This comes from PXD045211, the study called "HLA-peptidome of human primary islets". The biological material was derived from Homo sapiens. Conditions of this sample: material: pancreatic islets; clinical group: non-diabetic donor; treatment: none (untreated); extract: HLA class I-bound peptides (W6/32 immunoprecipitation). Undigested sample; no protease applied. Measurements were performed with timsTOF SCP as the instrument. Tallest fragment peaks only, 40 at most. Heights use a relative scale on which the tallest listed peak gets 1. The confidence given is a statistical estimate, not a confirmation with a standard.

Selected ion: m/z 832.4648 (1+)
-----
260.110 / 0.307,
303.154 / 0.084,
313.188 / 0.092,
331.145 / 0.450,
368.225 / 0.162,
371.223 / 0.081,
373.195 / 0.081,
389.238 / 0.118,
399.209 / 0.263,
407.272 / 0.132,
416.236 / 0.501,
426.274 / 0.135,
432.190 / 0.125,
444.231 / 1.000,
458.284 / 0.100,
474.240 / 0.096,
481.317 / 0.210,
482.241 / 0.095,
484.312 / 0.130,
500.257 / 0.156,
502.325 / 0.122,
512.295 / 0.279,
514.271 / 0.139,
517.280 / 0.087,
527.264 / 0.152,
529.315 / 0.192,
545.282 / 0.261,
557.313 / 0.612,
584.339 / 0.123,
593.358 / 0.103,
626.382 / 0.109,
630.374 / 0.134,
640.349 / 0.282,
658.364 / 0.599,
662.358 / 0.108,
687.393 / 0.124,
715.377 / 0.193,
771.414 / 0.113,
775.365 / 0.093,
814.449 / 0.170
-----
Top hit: GMAALLTGV (prob. 0.99)
PTMs: none; Calculated mass: 831.4524 Da; Mass error: +6.1 ppm; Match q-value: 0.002; Measured neutral mass: 831.458 Da; Residues whose order the peaks leave open: G1-A3
Fragment matches:
ion	m/z
y4	389.24
y5 +L	502.33
b3 +GMA	260.11
b4 +A	331.15
b5 +L	444.23
b6 +L	557.31
b7 +T	658.36
b8 +G	715.38
y4-H2O	371.22
y5-H2O	484.31
y7-H2O	626.38
b7-H2O	640.35
a4	303.15
a5	416.24
a6	529.32
a7	630.37
a8	687.39
parent-H2O	814.45